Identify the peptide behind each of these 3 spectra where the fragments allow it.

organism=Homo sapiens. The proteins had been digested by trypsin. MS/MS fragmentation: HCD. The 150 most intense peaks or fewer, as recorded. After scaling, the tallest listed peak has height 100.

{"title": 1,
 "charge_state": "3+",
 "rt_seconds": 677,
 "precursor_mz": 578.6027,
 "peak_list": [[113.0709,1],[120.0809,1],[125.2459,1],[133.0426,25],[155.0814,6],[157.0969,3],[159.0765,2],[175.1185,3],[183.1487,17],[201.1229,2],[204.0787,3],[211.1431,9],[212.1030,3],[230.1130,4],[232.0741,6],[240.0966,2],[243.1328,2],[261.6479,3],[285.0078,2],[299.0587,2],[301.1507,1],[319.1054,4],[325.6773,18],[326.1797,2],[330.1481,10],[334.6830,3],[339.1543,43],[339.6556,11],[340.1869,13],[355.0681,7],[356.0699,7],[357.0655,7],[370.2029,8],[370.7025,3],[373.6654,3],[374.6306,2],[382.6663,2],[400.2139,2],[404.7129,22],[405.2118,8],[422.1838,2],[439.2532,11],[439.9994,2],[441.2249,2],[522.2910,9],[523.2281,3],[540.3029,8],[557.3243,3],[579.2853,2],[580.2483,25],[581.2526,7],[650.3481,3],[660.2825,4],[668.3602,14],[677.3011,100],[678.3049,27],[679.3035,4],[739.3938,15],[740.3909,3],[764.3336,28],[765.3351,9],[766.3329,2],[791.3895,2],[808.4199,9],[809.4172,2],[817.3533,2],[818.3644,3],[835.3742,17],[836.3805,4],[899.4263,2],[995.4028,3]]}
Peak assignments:
175.12: y1 +R
422.18: y3 +SC[Carbamidomethyl]
523.23: y4 +T
580.25: y5 +G
677.30: y6 +P
339.15: y6++
764.33: y7 +S
382.67: y7++
835.37: y8 +A
995.40: y9 +C[Carbamidomethyl]
211.14: b2 +PI
340.19: b3 +E
439.25: b4 +V
540.30: b5 +T
668.36: b6 +Q
739.39: b7 +A
899.43: b8 +C[Carbamidomethyl]
660.28: y6-NH3
330.15: y6-H2O++
373.67: y7-H2O++
817.35: y8-H2O
522.29: b5-H2O
650.35: b6-H2O
183.15: a2
155.08: internal PG
159.08: internal AS
201.12: internal VT
204.08: internal AC[Carbamidomethyl]-CO
212.10: internal TQ-H2O
230.11: internal TQ
232.07: internal AC[Carbamidomethyl]
243.13: internal IE
301.15: internal TQA
319.11: internal C[Carbamidomethyl]AS
133.04: imm C(cam)
339.66: y6++ iso1
581.25: y5 iso1
678.30: y6 iso1
679.30: y6 iso2
740.39: b7 iso1
765.34: y7 iso1
766.33: y7 iso2
836.38: y8 iso1
Interpretation: PIEVTQAC[Carbamidomethyl]ASPGTSC[Carbamidomethyl]R - 0.99
Intensity explained: 79%
Bond coverage: 13 of 15

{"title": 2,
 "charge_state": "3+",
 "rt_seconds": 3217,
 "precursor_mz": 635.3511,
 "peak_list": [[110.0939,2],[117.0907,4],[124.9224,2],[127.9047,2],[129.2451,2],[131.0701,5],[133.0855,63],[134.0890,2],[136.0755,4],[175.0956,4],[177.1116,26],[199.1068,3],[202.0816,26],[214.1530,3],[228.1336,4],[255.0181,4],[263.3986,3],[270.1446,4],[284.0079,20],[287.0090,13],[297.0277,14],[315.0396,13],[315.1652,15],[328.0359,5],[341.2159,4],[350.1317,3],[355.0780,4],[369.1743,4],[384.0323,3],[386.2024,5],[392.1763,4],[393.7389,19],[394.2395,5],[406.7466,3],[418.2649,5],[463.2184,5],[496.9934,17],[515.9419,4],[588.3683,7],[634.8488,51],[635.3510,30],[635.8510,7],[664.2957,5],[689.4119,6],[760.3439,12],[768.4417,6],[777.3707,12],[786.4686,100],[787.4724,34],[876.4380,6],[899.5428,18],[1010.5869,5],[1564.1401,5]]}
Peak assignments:
418.26: y4
588.37: y6 +GL
689.41: y7 +T
786.47: y8 +P
393.74: y8++
899.54: y9 +L
202.08: b2 +SN
315.17: b3 +L
386.20: b4 +A
664.30: b6 +YD
777.37: b7 +I
876.44: b8 +V
1010.59: y10-NH3
369.17: b4-NH3
760.34: b7-NH3
199.11: internal PT
228.13: internal NL
341.22: internal IVQ
350.13: internal AYD
463.22: internal LAYD
136.08: imm Y
394.24: y8++ iso1
787.47: y8 iso1
Interpretation: SNLAYDIVQLPTGLTGIK selected as M+1 - 0.55; or SNLAYDIVQ[Deamidated]LPTGLTGIK - 0.35
Deamidation and a 13C precursor both add about 1 Da.

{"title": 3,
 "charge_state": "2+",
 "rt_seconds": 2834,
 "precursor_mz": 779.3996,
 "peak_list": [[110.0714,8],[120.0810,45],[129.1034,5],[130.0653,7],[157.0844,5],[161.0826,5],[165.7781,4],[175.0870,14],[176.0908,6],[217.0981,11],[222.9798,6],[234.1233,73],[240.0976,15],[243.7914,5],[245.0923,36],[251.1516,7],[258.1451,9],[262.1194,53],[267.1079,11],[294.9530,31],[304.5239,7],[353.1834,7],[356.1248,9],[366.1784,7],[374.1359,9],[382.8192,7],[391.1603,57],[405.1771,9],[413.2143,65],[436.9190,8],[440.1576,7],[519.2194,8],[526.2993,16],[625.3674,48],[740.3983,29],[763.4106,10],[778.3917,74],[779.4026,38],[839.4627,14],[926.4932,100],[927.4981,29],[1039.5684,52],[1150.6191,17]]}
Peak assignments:
413.21: y3 +HEK
526.30: y4 +L
625.37: y5 +V
740.40: y6 +D
839.46: y7 +V
926.49: y8 +S
1039.57: y9 +L
262.12: b2 +NF
391.16: b3 +Q[Deamidated]
519.22: b4 +Q
129.10: y1-H2O
258.15: y2-H2O
1150.62: y10-NH3
245.09: b2-NH3
374.14: b3-NH3
234.12: a2
779.40: precursor++
251.15: internal LH
267.11: internal HE
405.18: internal FQ[Deamidated]Q
110.07: imm H
120.08: imm F
927.50: y8 iso1
Interpretation: NFQ[Deamidated]QLSVDVLHEK - 0.98
Intensity explained: 75%
Bond coverage: 9 of 12